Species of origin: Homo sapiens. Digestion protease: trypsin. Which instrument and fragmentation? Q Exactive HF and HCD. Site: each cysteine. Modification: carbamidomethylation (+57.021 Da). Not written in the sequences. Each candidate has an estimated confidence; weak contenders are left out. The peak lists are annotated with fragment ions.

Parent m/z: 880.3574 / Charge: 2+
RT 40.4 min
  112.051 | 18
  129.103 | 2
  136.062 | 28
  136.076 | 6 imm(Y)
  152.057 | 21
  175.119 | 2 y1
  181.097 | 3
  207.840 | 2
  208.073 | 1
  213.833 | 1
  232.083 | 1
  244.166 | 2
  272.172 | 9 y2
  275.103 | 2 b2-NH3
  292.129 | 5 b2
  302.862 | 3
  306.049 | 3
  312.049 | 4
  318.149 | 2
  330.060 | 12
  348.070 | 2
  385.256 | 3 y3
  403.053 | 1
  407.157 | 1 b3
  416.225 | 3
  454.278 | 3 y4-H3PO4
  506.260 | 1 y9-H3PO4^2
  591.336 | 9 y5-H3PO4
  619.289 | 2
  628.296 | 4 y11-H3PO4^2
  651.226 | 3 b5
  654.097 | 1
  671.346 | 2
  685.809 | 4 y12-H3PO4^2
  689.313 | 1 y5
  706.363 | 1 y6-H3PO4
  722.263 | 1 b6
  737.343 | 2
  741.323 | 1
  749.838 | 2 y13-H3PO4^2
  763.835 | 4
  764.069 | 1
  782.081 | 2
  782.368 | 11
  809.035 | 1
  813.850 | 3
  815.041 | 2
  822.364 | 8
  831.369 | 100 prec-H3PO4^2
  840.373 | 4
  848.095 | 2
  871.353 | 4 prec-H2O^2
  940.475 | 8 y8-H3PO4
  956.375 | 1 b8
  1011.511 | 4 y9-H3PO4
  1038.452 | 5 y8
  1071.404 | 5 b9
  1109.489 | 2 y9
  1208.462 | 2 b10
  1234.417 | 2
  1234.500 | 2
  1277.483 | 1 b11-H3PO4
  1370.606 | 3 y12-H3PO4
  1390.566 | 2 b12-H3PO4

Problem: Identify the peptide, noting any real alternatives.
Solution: YQDEDAPHDHS[Phospho]LPR
Conf.: high

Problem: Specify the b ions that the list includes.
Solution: b2, b3, b5, b6, b8, b9 and b10.

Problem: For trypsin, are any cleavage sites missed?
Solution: No missed sites.

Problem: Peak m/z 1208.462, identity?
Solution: Ion b10 is the peak at m/z 1208.462: the first 10 residues (YQDEDAPHDH), charge 1+.